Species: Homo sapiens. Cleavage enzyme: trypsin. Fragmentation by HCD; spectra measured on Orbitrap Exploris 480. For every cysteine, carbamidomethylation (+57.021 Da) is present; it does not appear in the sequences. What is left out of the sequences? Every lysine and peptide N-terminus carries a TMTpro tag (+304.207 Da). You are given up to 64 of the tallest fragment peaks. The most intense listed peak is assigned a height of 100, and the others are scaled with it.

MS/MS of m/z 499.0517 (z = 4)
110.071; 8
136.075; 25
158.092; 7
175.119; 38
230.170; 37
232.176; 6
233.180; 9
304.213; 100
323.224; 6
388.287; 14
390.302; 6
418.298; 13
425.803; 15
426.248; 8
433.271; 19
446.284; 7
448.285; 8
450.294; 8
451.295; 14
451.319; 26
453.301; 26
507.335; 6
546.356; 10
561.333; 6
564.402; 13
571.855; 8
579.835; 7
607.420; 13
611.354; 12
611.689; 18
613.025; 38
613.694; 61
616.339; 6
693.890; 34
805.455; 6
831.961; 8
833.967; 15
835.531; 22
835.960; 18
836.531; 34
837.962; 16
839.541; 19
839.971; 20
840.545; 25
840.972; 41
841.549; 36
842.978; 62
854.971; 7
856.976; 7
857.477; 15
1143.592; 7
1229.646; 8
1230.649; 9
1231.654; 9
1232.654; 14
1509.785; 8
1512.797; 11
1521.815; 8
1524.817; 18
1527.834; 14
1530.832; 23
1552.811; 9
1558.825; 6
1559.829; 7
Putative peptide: IKYEEDKR
Estimated probability: 99%
Modified residues: only the fixed ones
Monoisotopic mass: 1992.1826 Da
Mass error: -2.4 ppm
Backbone bonds with an ion: 6 of 7
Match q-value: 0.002
Protein: Nexilin (NEXN, Q0ZGT2)
Protein's organism: Homo sapiens
Residues the ladder does not order: E5-D6
Marked peaks: 136.075 = imm Y, 158.092 = y1-NH3, 175.119 = y1, 304.213 = y2(2+), 390.302 = a1, 418.298 = b1, 425.803 = b2(2+), 426.248 = y4(2+), 507.335 = b3(2+), 571.855 = b4(2+), 607.420 = y2, 693.890 = b6(2+), 1143.592 = y6